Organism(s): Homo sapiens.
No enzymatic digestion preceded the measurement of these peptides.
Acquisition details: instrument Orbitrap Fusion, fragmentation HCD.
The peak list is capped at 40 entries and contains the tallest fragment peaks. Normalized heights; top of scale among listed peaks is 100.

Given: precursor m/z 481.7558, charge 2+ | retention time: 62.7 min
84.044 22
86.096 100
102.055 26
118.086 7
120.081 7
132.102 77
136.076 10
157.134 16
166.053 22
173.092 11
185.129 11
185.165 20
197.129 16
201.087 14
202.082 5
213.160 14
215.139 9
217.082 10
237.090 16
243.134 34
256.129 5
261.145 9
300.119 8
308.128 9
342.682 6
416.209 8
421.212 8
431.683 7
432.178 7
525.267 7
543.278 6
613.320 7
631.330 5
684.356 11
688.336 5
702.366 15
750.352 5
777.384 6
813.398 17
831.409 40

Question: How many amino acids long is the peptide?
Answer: 9 residues long.

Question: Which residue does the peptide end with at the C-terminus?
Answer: Residue: leucine or isoleucine (L/I).

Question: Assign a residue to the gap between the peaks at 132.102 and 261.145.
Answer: The step is 129.043; glutamate (E) has residue mass 129.043 and matches it.

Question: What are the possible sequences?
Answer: VLTDTTAEL (99%)

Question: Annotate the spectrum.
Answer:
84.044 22 Imm-E-H2O
86.096 100 Imm-L/I
102.055 26 Imm-E
118.086 7 unassigned
120.081 7 unassigned
132.102 77 y1
136.076 10 unassigned
157.134 16 unassigned
166.053 22 unassigned
173.092 11 int TA
185.129 11 unassigned
185.165 20 a2
197.129 16 int LT-H2O
201.087 14 int AE
202.082 5 unassigned
213.160 14 b2
215.139 9 int LT
217.082 10 int TD
237.090 16 unassigned
243.134 34 y2-H2O
256.129 5 unassigned
261.145 9 y2
300.119 8 unassigned
308.128 9 unassigned
342.682 6 unassigned
416.209 8 unassigned
421.212 8 unassigned
431.683 7 unassigned
432.178 7 unassigned
525.267 7 unassigned
543.278 6 unassigned
613.320 7 b6-H2O
631.330 5 b6
684.356 11 b7-H2O
688.336 5 unassigned
702.366 15 b7
750.352 5 y7
777.384 6 unassigned
813.398 17 b8-H2O
831.409 40 b8

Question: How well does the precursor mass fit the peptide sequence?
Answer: The mass error is +0.3 ppm, as the calculated m/z is 481.7557.